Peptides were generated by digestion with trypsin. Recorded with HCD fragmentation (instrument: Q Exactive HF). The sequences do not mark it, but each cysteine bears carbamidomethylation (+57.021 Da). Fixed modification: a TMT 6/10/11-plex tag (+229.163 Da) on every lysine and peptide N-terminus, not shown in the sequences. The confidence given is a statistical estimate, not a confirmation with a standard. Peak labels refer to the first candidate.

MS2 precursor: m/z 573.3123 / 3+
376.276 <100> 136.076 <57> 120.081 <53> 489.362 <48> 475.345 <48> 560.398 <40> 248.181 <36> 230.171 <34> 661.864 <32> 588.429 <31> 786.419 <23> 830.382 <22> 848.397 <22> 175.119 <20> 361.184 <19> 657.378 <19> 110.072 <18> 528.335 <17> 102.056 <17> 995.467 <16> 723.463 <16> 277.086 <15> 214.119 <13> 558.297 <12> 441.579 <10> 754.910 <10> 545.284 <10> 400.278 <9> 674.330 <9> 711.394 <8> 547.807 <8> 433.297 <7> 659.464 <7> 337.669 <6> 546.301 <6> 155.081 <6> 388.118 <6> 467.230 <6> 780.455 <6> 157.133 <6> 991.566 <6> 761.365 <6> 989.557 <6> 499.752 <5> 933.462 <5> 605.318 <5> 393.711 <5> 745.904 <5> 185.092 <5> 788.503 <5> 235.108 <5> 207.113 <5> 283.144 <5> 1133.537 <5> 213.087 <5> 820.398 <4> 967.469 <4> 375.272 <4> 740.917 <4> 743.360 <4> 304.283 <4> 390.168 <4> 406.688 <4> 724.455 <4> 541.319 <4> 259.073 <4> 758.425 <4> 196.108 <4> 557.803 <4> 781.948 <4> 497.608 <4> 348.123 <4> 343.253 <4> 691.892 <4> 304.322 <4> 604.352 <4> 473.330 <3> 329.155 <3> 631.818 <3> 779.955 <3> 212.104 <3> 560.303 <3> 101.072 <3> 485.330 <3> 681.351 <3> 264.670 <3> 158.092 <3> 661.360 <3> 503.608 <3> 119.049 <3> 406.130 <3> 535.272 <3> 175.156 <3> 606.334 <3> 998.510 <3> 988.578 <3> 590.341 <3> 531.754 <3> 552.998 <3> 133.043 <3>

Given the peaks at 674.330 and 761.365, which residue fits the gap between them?
That is a gap of 87.035, so it matches serine (S) (residue mass 87.032).

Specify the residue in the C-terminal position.
Lysine, i.e. K.

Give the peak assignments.
376.276 y1+ +K, 489.362 y2+ +I, 560.398 y3+ +A, 723.463 y4+ +Y, 545.284 b3+ +SNN, 674.330 b4+ +E, 761.365 b5+ +S, 848.397 b6+ +S, 995.467 b7+ +F, 743.360 b5-H2O+, 830.382 b6-H2O+, 820.398 a6+, 967.469 a7+, 102.056 Imm-E, 120.081 Imm-F, 136.076 Imm-Y, 230.171 whole tag

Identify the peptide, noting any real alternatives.
1. SNNESSFYAIK	confident, 99%

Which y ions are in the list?
y1, y2, y3 and y4.

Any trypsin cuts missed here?
None.

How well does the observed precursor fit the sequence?
The theoretical value, m/z 573.3102, yields a relative error of +3.6 ppm.

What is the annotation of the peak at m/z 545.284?
What appears at m/z 545.284 is b3+, namely the first 3 residues (SNN), charge 1+.